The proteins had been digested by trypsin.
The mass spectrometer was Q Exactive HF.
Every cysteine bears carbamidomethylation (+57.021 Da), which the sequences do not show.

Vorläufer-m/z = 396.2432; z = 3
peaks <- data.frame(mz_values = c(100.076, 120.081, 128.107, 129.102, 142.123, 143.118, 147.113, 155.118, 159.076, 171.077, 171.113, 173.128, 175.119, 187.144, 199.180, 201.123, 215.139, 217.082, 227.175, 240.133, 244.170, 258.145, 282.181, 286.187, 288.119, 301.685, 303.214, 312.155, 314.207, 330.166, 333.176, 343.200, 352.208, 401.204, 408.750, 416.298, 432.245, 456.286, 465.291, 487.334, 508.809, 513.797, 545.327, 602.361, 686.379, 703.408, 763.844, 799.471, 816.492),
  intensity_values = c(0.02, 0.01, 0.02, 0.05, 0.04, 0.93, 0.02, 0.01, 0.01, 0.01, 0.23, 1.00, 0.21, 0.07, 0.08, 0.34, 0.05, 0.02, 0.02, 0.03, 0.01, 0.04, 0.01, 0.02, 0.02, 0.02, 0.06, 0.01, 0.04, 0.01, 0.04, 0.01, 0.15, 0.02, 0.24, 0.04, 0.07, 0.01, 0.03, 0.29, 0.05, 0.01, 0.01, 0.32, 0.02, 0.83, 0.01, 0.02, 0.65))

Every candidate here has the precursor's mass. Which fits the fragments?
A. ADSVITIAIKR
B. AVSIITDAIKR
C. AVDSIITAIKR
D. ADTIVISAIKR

B - AVSIITDAIKR.

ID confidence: confident
What each peak is:
143.12 a2
171.11 b2
173.13 int(SI-CO)
175.12 y1
187.14 int(IT-CO)
199.18 int(II-CO)
201.12 int(SI)
215.14 int(IT)
217.08 int(TD)
227.18 int(II)
240.13 b3-H2O
244.17 y4²⁺
258.15 b3
286.19 y2-NH3
288.12 int(TDA)
301.69 y5²⁺
303.21 y2
312.16 int(ITD-H2O)
314.21 int(SII)
330.17 int(ITD)
343.20 y6-H2O²⁺
352.21 y6²⁺
401.20 int(ITDA)
408.75 y7²⁺
416.30 y3
456.29 y8-H2O²⁺
465.29 y8²⁺
487.33 y4
508.81 y9²⁺
602.36 y5
686.38 y6-NH3
703.41 y6
799.47 y7-NH3
816.49 y7